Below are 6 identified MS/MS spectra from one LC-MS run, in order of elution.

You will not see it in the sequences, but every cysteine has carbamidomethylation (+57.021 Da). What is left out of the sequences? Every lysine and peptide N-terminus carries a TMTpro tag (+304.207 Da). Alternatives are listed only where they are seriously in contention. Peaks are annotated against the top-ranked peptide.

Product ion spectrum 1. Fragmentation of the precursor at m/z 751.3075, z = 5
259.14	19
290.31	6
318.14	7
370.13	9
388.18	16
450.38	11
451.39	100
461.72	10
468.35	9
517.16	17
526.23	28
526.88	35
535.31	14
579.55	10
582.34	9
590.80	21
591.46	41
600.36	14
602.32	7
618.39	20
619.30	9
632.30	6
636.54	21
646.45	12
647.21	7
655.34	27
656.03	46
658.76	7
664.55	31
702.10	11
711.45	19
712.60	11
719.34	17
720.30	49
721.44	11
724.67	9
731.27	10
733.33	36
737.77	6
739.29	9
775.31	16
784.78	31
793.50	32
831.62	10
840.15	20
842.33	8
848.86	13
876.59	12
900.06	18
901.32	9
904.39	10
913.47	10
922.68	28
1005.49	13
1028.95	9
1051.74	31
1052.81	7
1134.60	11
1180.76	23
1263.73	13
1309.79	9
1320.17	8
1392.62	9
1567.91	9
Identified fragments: 451.39: y1 | 579.55: y2 | 290.31: y2++ | 636.54: y3 | 591.46: y8++ | 656.03: y9++ | 900.06: y13++ | 1028.95: y15++ | 535.31: b2 | 664.55: b3 | 793.50: b4 | 922.68: b5 | 1051.74: b6 | 1180.76: b7 | 1309.79: b8 | 1567.91: b10 | 646.45: b3-H2O | 720.30: b9++ or y10++ | 784.78: b10++ or y11++
Proposed peptide: TEEEEEEEEEEEEDDEEEEGDDEGQK
Match confidence: 0.99
PTMs: only the fixed ones; Formula: C136[13C]14H224N30[15N]4O77; Calculated monoisotopic mass: 3751.5009 Da

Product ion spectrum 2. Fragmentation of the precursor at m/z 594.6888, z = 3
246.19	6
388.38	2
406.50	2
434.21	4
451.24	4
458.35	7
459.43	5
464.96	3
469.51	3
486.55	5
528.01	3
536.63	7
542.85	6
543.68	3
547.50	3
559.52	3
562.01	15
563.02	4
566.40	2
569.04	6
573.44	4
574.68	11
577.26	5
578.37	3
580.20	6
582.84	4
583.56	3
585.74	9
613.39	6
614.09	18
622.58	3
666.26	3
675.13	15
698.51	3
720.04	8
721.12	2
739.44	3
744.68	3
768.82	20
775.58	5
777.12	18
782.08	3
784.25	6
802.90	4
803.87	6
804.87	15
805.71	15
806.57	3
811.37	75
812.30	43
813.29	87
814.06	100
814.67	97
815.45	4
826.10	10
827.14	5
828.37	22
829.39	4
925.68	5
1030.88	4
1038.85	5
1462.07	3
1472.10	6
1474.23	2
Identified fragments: 744.68: y3 | 486.55: y5++ | 542.85: y6++ | 675.13: y8++ | 434.21: b1 | 698.51: b3 | 811.37: b4 | 925.68: b5 | 804.87: b8++ | 812.30: b4 iso1
Proposed peptide: EYTINIHKR
Match confidence: 0.90
PTMs: only the fixed ones; Formula: C68[13C]14H134N18[15N]4O21; Calculated monoisotopic mass: 1781.0445 Da

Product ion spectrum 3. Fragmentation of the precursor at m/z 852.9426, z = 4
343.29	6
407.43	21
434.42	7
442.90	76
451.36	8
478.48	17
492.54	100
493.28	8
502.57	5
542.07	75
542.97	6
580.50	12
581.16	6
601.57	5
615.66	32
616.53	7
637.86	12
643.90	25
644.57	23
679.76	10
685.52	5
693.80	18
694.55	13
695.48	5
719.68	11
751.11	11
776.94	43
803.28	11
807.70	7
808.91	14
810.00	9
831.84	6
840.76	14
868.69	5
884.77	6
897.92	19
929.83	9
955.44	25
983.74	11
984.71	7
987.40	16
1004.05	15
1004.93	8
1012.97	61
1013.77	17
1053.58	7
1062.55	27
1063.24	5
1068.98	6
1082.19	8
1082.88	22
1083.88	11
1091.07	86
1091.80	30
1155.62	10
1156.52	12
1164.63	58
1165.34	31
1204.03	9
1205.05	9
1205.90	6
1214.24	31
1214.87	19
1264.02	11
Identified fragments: 451.36: y1 | 807.70: y4 | 502.57: y6++ | 840.76: y11++ | 897.92: y12++ | 1012.97: y14++ | 685.52: b3 | 343.29: b3++ | 407.43: b4++ | 442.90: b5++ | 492.54: b6++ | 542.07: b7++ | 615.66: b8++ | 643.90: b9++ | 751.11: b11++ | 929.83: b14++ | 1204.03: b18++ | 580.50: y2 or y7++ | 955.44: y13++ or a6
Proposed peptide: HQDQAVVFGVDDNQDYNRPVINEK
Match confidence: 0.99
PTMs: only the fixed ones; Formula: C136[13C]14H232N38[15N]4O48; Calculated monoisotopic mass: 3407.7355 Da

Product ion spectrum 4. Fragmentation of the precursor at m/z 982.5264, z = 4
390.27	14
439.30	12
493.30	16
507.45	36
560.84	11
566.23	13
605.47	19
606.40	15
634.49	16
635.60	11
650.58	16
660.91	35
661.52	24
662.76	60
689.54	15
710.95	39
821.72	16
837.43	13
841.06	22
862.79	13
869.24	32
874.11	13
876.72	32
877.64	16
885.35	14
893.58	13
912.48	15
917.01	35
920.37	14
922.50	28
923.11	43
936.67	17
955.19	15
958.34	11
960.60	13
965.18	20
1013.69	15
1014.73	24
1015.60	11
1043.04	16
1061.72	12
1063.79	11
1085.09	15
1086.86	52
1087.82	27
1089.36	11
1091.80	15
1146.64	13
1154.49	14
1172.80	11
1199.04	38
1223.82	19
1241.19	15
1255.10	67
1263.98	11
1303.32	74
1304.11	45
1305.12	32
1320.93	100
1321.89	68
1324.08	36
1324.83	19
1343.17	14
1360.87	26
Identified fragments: 1086.86: y10 | 1223.82: y11 | 1320.93: y12 | 1043.04: y19++ | 869.24: y23+++ | 876.72: b5 | 1013.69: b6 | 507.45: b6++ | 1324.08: b9 | 662.76: b9++ | 1255.10: b19++ | 877.64: b5 iso1 | 1087.82: y10 iso1 | 1321.89: y12 iso1
Proposed peptide: QCIVAHPVNPPYYIPLVELVPHPETAPTTVDR
Match confidence: 0.90
PTMs: only the fixed ones; Formula: C174[13C]7H281N43[15N]2O50S; Calculated monoisotopic mass: 3926.0725 Da

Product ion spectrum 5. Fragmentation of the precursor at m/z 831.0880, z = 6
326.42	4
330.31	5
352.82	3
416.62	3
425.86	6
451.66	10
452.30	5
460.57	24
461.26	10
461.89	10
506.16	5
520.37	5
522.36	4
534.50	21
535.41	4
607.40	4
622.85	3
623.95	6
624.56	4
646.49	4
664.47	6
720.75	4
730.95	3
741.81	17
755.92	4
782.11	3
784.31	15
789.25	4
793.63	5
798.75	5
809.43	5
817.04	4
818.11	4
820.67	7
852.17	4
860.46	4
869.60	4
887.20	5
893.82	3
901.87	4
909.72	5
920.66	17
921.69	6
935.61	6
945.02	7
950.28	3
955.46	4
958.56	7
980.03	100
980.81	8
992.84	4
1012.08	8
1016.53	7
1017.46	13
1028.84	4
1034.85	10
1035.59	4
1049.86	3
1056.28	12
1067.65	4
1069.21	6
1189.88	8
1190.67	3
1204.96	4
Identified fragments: 451.66: y1 | 664.47: b4 | 920.66: b7 | 1067.65: b8 | 534.50: b8++ | 1189.88: b18++ | 820.67: y4-NH3 | 646.49: b4-H2O | 921.69: b7 iso1
Proposed peptide: SNTGGQAFPQCVFDHWQILPGDPFDNSSRPSQVVAETRK
Match confidence: 0.90
PTMs: only the fixed ones; Formula: C207[13C]14H336N58[15N]4O67S; Calculated monoisotopic mass: 4980.4863 Da

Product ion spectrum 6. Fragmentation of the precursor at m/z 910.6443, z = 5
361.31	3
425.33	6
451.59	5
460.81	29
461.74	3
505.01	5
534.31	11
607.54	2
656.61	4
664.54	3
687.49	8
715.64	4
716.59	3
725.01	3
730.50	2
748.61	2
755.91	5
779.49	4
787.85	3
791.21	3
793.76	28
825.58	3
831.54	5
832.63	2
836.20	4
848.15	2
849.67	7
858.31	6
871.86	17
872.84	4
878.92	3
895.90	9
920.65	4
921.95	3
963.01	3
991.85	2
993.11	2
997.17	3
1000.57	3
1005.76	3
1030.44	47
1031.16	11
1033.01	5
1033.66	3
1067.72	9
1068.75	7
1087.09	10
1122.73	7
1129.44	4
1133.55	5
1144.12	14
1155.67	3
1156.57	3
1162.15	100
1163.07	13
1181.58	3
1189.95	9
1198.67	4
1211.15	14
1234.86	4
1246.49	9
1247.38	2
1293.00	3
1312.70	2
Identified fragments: 895.90: y16++ | 1030.44: y19++ | 687.49: y19+++ | 607.54: b3 | 664.54: b4 | 920.65: b7 | 460.81: b7++ | 1067.72: b8 | 534.31: b8++ | 1189.95: b18++ | 1246.49: b19++ | 1068.75: b8 iso1
Proposed peptide: SNTGGQAFPQCVFDHWQILPGDPFDNSSRPSQVVAETR
Match confidence: 0.90
PTMs: only the fixed ones; Formula: C193[13C]7H299N55[15N]2O63S; Calculated monoisotopic mass: 4548.1841 Da

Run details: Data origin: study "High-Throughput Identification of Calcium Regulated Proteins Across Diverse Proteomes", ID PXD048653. Sample species: Homo sapiens. HEK293T lysate mixed with EGTA, CaCl2, MgCl2 or both, heated 42-62 °C, soluble fraction collected; reduced, alkylated, SP3 cleanup, LysC/trypsin digestion, TMTpro labelling, fractionation; Orbitrap Eclipse LC-MS/MS. The sample: strain: HEK293T; material: cell lysate, soluble fraction after heating; treatment: thermal gradient 42-62 °C (PISA). Digest: trypsin. Instrument: Orbitrap Eclipse, CID. Fragment masses are of low resolution, good to about 0.5 m/z.